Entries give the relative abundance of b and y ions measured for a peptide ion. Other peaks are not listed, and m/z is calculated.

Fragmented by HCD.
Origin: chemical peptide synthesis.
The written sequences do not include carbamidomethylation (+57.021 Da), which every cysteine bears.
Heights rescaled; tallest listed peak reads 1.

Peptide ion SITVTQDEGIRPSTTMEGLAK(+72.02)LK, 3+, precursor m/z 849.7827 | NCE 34
147.113: 0.227 [y1+]
201.123: 0.856 [b2+]
260.197: 0.283 [y2+]
302.171: 0.522 [b3+]
401.239: 0.063 [b4+]
460.313: 0.295 [y3+]
502.287: 0.036 [b5+]
531.350: 0.177 [y4+]
644.434: 0.033 [y5+]
701.456: 0.209 [y6+]
752.414: 0.153 [y13++]
808.956: 0.032 [y14++]
830.498: 0.086 [y7+]
837.466: 0.193 [y15++]
901.988: 0.300 [y16++]
959.501: 0.373 [y17++]
961.539: 0.043 [y8+]
1023.530: 0.284 [y18++]
1044.518: 0.049 [b20++]
1044.521: 0.049 [b10+]
1062.586: 0.050 [y9+]
1074.054: 1.000 [y19++]
1123.589: 0.300 [y20++]
1174.112: 0.483 [y21++]
1200.622: 0.026 [b11+]
1347.719: 0.124 [y12+]

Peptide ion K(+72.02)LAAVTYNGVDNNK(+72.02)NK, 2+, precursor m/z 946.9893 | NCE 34
147.113: 0.033 [y1+]
261.156: 0.071 [y2+]
314.207: 0.385 [b2+]
385.245: 1.000 [b3+]
456.282: 0.283 [b4+]
461.272: 0.095 [y3+]
555.350: 0.063 [b5+]
575.315: 0.116 [y4+]
689.358: 0.231 [y5+]
804.385: 0.224 [y6+]
903.453: 0.056 [y7+]
960.474: 0.438 [y8+]

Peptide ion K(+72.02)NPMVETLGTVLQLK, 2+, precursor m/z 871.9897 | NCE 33
147.113: 0.147 [y1+]
260.197: 0.210 [y2+]
315.166: 1.000 [b2+]
388.255: 0.163 [y3+]
412.219: 0.176 [b3+]
501.340: 0.155 [y4+]
543.260: 0.094 [b4+]
600.408: 0.088 [y5+]
642.328: 0.081 [b5+]
701.456: 0.105 [y6+]
714.910: 0.105 [y13++]
758.477: 0.510 [y7+]
871.561: 0.213 [y8+]
872.418: 0.220 [b7+]
972.609: 0.417 [y9+]
1101.651: 0.742 [y10+]
1200.720: 0.481 [y11+]
1331.760: 0.179 [y12+]
1428.813: 0.911 [y13+]

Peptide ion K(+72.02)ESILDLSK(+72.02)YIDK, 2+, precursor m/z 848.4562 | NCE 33
147.113: 0.220 [y1+]
262.140: 0.317 [y2+]
330.166: 0.962 [b2+]
375.224: 0.228 [y3+]
413.221: 0.090 [y6++]
417.198: 1.000 [b3+]
530.282: 0.112 [b4+]
538.287: 0.426 [y4+]
738.403: 0.249 [y5+]
758.393: 0.059 [b6+]
775.403: 0.028 [b12++]
825.435: 0.472 [y6+]
938.519: 0.435 [y7+]
958.509: 0.033 [b8+]
1053.546: 0.723 [y8+]
1166.630: 0.810 [y9+]
1279.714: 0.172 [y10+]
1366.746: 0.785 [y11+]
1495.789: 0.154 [y12+]

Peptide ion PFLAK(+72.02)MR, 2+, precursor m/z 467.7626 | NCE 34
175.119: 0.374 [y1+]
245.128: 0.250 [b2+]
358.213: 0.030 [b3+]
577.313: 0.285 [y4+]
690.397: 0.896 [y5+]
837.465: 1.000 [y6+]

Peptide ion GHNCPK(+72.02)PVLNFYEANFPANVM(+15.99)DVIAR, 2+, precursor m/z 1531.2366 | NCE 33
175.119: 0.529 [y1+]
195.088: 0.732 [b2+]
246.156: 0.230 [y2+]
309.131: 0.789 [b3+]
359.240: 0.209 [y3+]
458.309: 1.000 [y4+]
573.336: 0.380 [y5+]
1101.572: 0.465 [y10+]
1562.763: 0.213 [y14+]

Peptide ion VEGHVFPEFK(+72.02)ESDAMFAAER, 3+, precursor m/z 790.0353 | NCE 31
175.119: 0.833 [y1+]
188.103: 0.007 [y3++]
212.103: 0.022 [b4++]
229.118: 0.172 [b2+]
297.156: 0.028 [y5++]
304.162: 0.152 [y2+]
362.676: 0.010 [y6++]
375.199: 0.311 [y3+]
398.195: 0.024 [y7++]
423.199: 0.343 [b4+]
446.236: 0.387 [y4+]
448.219: 0.092 [b8++]
522.267: 0.651 [b5+]
593.304: 0.755 [y5+]
621.811: 0.151 [b10++]
669.336: 1.000 [b6+]
686.333: 0.084 [b11++]
724.345: 0.707 [y6+]
766.388: 0.097 [b7+]
787.362: 0.077 [b13++]
795.382: 0.647 [y7+]
822.881: 0.056 [b14++]
888.401: 0.016 [b15++]
895.431: 0.310 [b8+]
910.409: 0.472 [y8+]
997.441: 0.917 [y9+]
997.454: 0.917 [b17++]
1042.499: 0.386 [b9+]
1126.483: 0.824 [y10+]
1135.015: 0.004 [y19++]
1242.615: 0.156 [b10+]
1326.599: 0.084 [y11+]
1371.658: 0.018 [b11+]
1473.668: 0.035 [y12+]
1573.717: 0.025 [b13+]
1644.754: 0.005 [b14+]

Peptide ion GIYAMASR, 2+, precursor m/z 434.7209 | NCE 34
171.113: 0.131 [b2+]
175.119: 0.796 [y1+]
262.151: 0.064 [y2+]
333.188: 0.240 [y3+]
334.176: 0.083 [b3+]
405.213: 0.038 [b4+]
464.229: 0.750 [y4+]
535.266: 0.896 [y5+]
698.329: 1.000 [y6+]

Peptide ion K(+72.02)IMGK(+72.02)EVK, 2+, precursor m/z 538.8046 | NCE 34
147.113: 0.131 [y1+]
246.181: 0.080 [y2+]
314.207: 0.174 [b2+]
375.224: 0.052 [y3+]
416.218: 0.030 [b6++]
445.248: 0.038 [b3+]
502.269: 0.037 [b4+]
575.340: 0.034 [y4+]
632.361: 0.255 [y5+]
763.402: 1.000 [y6+]
876.486: 0.194 [y7+]

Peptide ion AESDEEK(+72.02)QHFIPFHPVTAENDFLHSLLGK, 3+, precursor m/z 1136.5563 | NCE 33
147.113: 0.213 [y1+]
201.087: 0.326 [b2+]
204.134: 0.303 [y2+]
317.218: 0.252 [y3+]
430.302: 0.270 [y4+]
517.334: 0.475 [y5+]
654.393: 0.420 [y6+]
722.875: 0.197 [y13++]
820.936: 0.221 [y15++]
884.402: 0.320 [b14++]
989.406: 0.181 [b8+]
1011.526: 0.221 [y18++]
1143.616: 0.208 [y10+]
1273.533: 0.740 [b10+]
1321.096: 0.173 [b22++]
1386.617: 1.000 [b11+]
1444.743: 0.356 [y13+]
1640.864: 0.662 [y15+]